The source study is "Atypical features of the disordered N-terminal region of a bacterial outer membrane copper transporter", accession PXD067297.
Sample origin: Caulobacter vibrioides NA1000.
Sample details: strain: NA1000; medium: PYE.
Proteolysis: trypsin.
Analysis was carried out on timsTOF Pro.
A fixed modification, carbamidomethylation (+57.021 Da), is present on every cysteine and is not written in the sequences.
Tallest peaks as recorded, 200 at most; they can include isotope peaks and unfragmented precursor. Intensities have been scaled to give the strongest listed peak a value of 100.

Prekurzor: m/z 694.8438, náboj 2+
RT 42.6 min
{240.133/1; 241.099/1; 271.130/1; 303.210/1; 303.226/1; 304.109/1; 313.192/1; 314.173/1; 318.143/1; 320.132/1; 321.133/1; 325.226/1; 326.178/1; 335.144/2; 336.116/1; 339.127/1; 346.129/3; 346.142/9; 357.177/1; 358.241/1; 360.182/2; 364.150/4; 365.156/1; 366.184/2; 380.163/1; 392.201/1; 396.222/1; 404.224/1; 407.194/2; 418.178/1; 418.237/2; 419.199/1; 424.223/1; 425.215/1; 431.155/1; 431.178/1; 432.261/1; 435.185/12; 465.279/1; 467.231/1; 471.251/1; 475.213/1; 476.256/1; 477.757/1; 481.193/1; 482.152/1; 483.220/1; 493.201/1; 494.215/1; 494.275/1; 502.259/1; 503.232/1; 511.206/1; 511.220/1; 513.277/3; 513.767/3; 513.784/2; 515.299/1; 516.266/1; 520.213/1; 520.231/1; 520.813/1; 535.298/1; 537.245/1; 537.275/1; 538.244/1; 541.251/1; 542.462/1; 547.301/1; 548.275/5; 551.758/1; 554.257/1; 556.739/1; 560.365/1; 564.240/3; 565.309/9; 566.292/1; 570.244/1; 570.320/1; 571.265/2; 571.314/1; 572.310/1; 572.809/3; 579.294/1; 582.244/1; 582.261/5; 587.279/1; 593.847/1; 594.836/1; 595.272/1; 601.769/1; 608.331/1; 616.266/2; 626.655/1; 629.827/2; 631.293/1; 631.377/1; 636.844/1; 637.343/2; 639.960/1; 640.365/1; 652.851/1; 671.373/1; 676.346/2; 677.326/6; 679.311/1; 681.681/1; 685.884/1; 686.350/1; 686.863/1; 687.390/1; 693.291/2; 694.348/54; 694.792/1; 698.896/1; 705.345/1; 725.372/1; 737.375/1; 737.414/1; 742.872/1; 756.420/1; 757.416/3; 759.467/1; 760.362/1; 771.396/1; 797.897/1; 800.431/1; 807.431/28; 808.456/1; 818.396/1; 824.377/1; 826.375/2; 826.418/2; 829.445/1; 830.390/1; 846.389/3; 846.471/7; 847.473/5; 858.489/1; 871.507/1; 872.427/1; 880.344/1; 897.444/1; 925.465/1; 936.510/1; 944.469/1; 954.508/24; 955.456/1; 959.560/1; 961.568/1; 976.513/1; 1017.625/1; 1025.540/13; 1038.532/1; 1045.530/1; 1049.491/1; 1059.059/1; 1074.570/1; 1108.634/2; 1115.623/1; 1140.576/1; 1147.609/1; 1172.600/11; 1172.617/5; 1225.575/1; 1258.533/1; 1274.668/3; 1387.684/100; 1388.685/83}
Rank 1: DTFAFIEFDRK
Confidence in the match: 0.99
Other contenders: none in contention
Precursor error: -3.0 ppm
Matched intensity: 42%
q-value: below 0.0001
Protein: DNA gyrase subunit B (gyrB, B8GXQ0)
Position in protein: 190-200
Observed mass: 1387.673 Da
Order taken from the database: I6-E7, R10-K11
Annotation: 303.21 y(2); 346.14 b(3)-H2O; 364.15 b(3); 365.16 b(3) isotope; 366.18 internal-FAF; 404.22 y(6)^2+; 407.19 a(4); 418.24 y(3); 435.19 b(4); 467.23 internal-TFAF; 477.76 y(7)^2+; 513.28 y(8)^2+; 537.28 internal-FIEF; 547.30 y(4)-H2O; 548.28 y(4)-NH3; 554.26 a(5); 564.24 b(5)-H2O; 565.31 y(4); 582.26 b(5); 637.34 y(10)^2+; 676.35 y(5)-H2O; 677.33 b(6)-H2O; 807.43 y(6); 824.38 b(7); 936.51 y(7)-H2O; 954.51 y(7); 1025.54 y(8); 1172.62 y(9); 1225.58 b(10)-NH3; 1388.69 prec